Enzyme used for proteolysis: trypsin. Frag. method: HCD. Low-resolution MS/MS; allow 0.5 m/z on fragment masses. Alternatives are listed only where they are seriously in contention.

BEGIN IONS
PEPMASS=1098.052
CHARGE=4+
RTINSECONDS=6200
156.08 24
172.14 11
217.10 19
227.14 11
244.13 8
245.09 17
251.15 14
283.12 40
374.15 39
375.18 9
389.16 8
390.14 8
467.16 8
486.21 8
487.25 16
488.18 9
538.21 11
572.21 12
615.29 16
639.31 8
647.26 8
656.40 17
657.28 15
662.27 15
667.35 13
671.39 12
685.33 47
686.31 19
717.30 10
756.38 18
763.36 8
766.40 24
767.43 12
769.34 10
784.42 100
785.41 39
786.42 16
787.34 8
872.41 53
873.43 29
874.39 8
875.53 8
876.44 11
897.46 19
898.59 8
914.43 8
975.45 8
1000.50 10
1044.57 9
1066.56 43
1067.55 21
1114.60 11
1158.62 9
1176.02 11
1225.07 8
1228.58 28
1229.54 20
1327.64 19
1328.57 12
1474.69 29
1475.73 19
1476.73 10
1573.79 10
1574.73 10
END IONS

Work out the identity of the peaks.
y1 +H	156.08
y2 +A	227.14
y3 +F	374.15
y5 +C[Carbamidomethyl]Q	662.27
y7 +PI	872.41
y8 +K	1000.50
y9 +N	1114.60
y10 +N	1228.58
y11 +V	1327.64
y12 +F	1474.69
y13 +V	1573.79
y19²⁺	1176.02
y20²⁺ +V	1225.07
b2 +LH	251.15
b4 +TD	467.16
b5 +A	538.21
b6 +F	685.33
b7 +V	784.42
b10 +PGQ	1066.56
b16²⁺	914.43
b6-H2O	667.35
b7-H2O	766.40
a7	756.38
y3+i	375.18
b6+i	686.31
b7-H2O+i	767.43
b7+i	785.41
y7+i	873.43
b10+i	1067.55
y10+i	1229.54
y11+i	1328.57
y13+i	1574.73

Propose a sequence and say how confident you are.
1) LHTDAFVPGQPFELQFLVLENEYQVFVNNKPIC[Carbamidomethyl]QFAH | 0.99

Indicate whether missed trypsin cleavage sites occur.
There are none.

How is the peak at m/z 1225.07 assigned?
The ion y20²⁺ gives the peak at m/z 1225.07; it corresponds to the last 20 residues (VLENEYQVFVNNKPICQFAH), charge 2+.